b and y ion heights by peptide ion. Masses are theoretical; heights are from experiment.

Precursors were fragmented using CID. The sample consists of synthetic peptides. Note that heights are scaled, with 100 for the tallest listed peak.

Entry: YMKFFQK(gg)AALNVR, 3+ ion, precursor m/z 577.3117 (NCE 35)
175.119 <4> y1 | 274.187 <6> y2 | 295.111 <13> b2 | 388.230 <33> y3 | 423.206 <13> b3
443.267 <33> y7++ | 501.314 <99> y4 | 507.296 <11> y8++ | 544.273 <37> b7++ | 570.274 <9> b4
572.352 <75> y5 | 615.310 <70> b9++ | 643.389 <69> y6 | 654.365 <17> y10++ | 671.852 <30> b10++
717.343 <15> b5 | 718.412 <100> y11++ | 728.874 <4> b11++ | 778.408 <5> b12++ | 783.932 <12> y12++
845.401 <27> b6 | 885.526 <10> y7 | 1087.539 <1> b7

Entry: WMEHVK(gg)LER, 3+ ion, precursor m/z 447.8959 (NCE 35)
175.119 <39> y1 | 304.162 <14> y2 | 318.127 <7> b2 | 330.195 <7> y4++ | 379.730 <21> y5++
417.246 <54> y3 | 463.221 <4> b6++ | 512.780 <100> y7++ | 519.763 <11> b7++ | 578.301 <96> y8++
584.229 <100> b4 | 659.383 <7> y4 | 683.297 <7> b5 | 758.452 <4> y5

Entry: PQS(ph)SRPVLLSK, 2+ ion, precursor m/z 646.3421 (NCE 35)
234.145 <1> y2 | 533.786 <2> y9++ | 597.816 <100> y10++ | 636.250 <2> b5 | 656.434 <2> y6
899.567 <2> y8 | 1058.539 <2> b9

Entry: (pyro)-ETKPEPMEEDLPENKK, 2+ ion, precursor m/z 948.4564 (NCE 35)
341.182 <5> b3 | 389.251 <10> y3 | 438.235 <3> b4 | 518.293 <3> y4 | 567.277 <25> b5
584.745 <6> b10++ | 615.346 <51> y5 | 616.795 <10> y10++ | 664.330 <2> b6 | 665.321 <11> y11++
728.430 <77> y6 | 729.843 <20> y12++ | 778.369 <23> y13++ | 795.371 <7> b7 | 842.417 <8> y14++
843.457 <12> y7 | 875.404 <4> b15++ | 924.413 <15> b8 | 972.500 <14> y8 | 1053.456 <10> b9
1101.542 <11> y9 | 1168.483 <100> b10 | 1232.583 <3> y10 | 1281.567 <47> b11 | 1329.635 <78> y11
1378.620 <1> b12 | 1458.678 <3> y12 | 1507.662 <16> b13 | 1555.731 <30> y13 | 1621.705 <8> b14
1749.800 <11> b15

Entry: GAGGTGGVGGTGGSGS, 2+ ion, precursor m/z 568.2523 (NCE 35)
163.071 <1> y2 | 186.087 <2> b3 | 243.109 <4> b4 | 250.103 <4> y3 | 307.125 <5> y4
344.156 <11> b5 | 364.146 <16> y5 | 401.178 <6> b6 | 458.199 <7> b7 | 465.194 <14> y6
522.215 <33> y7 | 557.268 <30> b8 | 579.237 <100> y8 | 614.289 <15> b9 | 671.311 <7> b10
678.305 <9> y9 | 735.327 <14> y10 | 772.358 <20> b11 | 792.348 <34> y11 | 829.380 <11> b12
886.401 <11> b13 | 893.396 <8> y12 | 950.417 <5> y13 | 973.433 <20> b14 | 1030.455 <11> b15

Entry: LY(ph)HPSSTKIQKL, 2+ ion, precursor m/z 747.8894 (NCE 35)
260.197 <9> y2 | 357.121 <9> b2 | 383.152 <2> b6++ | 388.255 <6> y3 | 409.261 <11> y7++
494.180 <67> b3 | 497.723 <2> b8++ | 501.340 <13> y4 | 569.833 <64> y10++ | 591.233 <2> b4
618.295 <15> b10++ | 629.434 <10> y5 | 678.265 <7> b5 | 682.342 <69> b11++ | 691.347 <37> y11++
730.482 <93> y6 | 765.297 <2> b6 | 817.514 <10> y7 | 866.344 <2> b7 | 904.546 <11> y8
994.439 <13> b8 | 1001.599 <100> y9 | 1107.523 <4> b9 | 1138.658 <17> y10 | 1235.582 <25> b10

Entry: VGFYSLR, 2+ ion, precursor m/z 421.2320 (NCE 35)
157.097 <25> b2 | 175.119 <7> y1 | 288.203 <8> y2 | 304.166 <29> b3 | 343.187 <99> y5++
371.698 <3> y6++ | 375.235 <61> y3 | 467.229 <11> b4 | 538.298 <100> y4 | 554.261 <2> b5
667.345 <3> b6 | 685.367 <82> y5 | 742.388 <66> y6

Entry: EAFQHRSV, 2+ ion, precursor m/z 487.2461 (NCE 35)
201.087 <15> b2 | 205.118 <10> y2 | 249.643 <1> y4++ | 313.672 <6> y5++ | 348.155 <8> b3
361.219 <60> y3 | 385.191 <29> b6++ | 387.206 <100> y6++ | 422.725 <58> y7++ | 428.707 <98> b7++
476.214 <6> b4 | 498.278 <100> y4 | 613.273 <15> b5 | 626.337 <48> y5 | 769.374 <10> b6
773.405 <25> y6 | 844.442 <1> y7 | 856.406 <2> b7

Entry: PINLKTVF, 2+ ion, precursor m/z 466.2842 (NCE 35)
166.086 <37> y1 | 211.144 <30> b2 | 265.155 <6> y2 | 304.194 <2> y5++ | 325.187 <19> b3
334.211 <4> b6++ | 361.216 <6> y6++ | 366.202 <4> y3 | 383.745 <47> b7++ | 438.271 <31> b4
494.297 <11> y4 | 566.366 <18> b5 | 607.381 <14> y5 | 667.414 <10> b6 | 721.424 <100> y6
766.482 <56> b7 | 834.508 <7> y7

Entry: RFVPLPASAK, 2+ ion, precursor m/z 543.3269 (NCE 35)
218.150 <7> y2 | 304.177 <1> b2 | 305.182 <16> y3 | 342.208 <1> y7++ | 355.721 <11> b6++
376.219 <4> y4 | 391.742 <7> y8++ | 403.245 <14> b3 | 434.756 <3> b8++ | 465.276 <1> y9++
470.274 <7> b9++ | 473.272 <40> y5 | 500.298 <4> b4 | 586.356 <6> y6 | 613.382 <100> b5
683.409 <19> y7 | 710.435 <5> b6 | 781.472 <26> b7 | 782.477 <14> y8 | 868.504 <22> b8
929.545 <8> y9 | 939.541 <46> b9